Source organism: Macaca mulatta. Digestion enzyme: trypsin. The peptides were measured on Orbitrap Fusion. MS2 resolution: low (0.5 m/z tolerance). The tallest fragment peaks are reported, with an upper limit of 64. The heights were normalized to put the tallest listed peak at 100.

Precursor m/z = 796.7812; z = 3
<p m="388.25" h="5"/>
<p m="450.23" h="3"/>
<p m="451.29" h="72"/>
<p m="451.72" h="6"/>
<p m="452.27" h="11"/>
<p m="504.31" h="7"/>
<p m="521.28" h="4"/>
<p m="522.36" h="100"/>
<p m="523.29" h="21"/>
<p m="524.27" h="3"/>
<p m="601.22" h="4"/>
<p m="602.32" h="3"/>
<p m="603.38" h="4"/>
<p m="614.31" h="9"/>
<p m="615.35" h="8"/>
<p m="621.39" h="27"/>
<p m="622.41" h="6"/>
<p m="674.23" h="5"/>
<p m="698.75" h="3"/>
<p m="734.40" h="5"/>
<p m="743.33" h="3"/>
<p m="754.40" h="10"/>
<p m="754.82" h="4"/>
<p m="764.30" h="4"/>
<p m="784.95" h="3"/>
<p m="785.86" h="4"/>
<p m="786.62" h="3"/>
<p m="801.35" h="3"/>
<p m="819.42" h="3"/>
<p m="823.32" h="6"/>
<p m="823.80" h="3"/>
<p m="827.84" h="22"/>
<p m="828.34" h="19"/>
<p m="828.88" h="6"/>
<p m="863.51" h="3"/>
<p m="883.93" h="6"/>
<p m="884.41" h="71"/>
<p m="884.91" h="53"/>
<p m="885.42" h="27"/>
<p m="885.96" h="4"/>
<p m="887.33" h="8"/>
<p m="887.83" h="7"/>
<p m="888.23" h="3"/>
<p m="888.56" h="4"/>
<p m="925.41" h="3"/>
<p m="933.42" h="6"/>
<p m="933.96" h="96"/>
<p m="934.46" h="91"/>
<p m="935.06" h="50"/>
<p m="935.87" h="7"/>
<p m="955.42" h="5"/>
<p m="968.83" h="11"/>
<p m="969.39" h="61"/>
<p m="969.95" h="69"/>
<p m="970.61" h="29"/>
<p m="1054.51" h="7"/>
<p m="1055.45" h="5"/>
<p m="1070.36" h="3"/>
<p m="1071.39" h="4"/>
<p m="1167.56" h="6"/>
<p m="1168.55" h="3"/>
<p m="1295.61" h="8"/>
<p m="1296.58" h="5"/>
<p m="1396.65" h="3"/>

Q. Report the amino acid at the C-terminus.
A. Lysine, symbol K.

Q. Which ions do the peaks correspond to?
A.
451.29 y(1) +K[TMTpro]
522.36 y(2) +A
621.39 y(3) +V
734.40 y(4) +L
863.51 y(5) +E
955.42 b(6)
1054.51 b(7) +V
1167.56 b(8) +L
1295.61 b(9) +Q
1396.65 b(10) +T
827.84 b(12)^2 +EE
884.41 b(13)^2 +L
933.96 b(14)^2 +V
969.95 b(15)^2 +A
504.31 y(2)-H2O
603.38 y(3)-H2O
754.40 b(11)-H2O^2
523.29 y(2) 13C
622.41 y(3) 13C
1055.45 b(7) 13C
1168.55 b(8) 13C
1296.58 b(9) 13C

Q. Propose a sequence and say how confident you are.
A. [TMTpro]-GSQTNYVLQTEELVAK[TMTpro]
How sure: secure